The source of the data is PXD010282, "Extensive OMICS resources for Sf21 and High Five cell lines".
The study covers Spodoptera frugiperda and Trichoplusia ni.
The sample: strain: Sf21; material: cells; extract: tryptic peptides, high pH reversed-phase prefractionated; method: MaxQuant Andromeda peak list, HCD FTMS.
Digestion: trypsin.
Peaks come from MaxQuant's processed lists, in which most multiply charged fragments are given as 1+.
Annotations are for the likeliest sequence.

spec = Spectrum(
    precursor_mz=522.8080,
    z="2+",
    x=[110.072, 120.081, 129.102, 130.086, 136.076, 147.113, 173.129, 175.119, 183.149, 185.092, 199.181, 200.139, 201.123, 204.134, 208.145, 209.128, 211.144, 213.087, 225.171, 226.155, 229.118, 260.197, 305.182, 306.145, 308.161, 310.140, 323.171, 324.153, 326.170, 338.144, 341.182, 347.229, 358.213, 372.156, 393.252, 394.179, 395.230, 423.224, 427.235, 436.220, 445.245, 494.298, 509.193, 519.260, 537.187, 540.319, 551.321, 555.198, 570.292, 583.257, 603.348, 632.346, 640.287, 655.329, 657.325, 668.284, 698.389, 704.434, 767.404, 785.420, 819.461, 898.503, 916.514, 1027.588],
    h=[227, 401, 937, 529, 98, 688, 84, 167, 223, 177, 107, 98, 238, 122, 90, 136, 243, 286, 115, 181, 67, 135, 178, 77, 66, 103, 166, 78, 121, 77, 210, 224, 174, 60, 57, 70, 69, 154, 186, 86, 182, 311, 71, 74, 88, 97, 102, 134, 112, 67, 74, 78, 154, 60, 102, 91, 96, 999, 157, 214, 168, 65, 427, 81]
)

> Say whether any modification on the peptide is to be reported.
No, none to report.

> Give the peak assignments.
- y1 +K, 147.113
- y2 +I, 260.197
- y3 +S, 347.229
- y4 +F, 494.298
- y6 +PI, 704.434
- y7 +D, 819.461
- y8 +P, 916.514
- b2 +KP, 226.155
- b3 +D, 341.182
- b5 +PI, 551.321
- b6 +F, 698.389
- b7 +S, 785.420
- b8 +I, 898.503
- y1-H2O, 129.102
- y1-NH3, 130.086
- b2-H2O, 208.145
- b2-NH3, 209.128
- b3-H2O, 323.171
- b3-NH3, 324.153
- b7-H2O, 767.404
- internal SI-CO, 173.129
- internal PI-CO, 183.149
- internal PD-CO, 185.092
- internal SI, 201.123
- internal PI, 211.144
- internal PD, 213.087
- internal PDP, 310.140
- internal DPI, 326.170
- internal PIF, 358.213
- internal PDPI, 423.224
- internal PIFS, 445.245
- internal PDPIF, 570.292
- internal PDPIFS, 657.325
- Imm-F, 120.081

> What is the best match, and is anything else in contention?
KPDPIFSIK [near certain]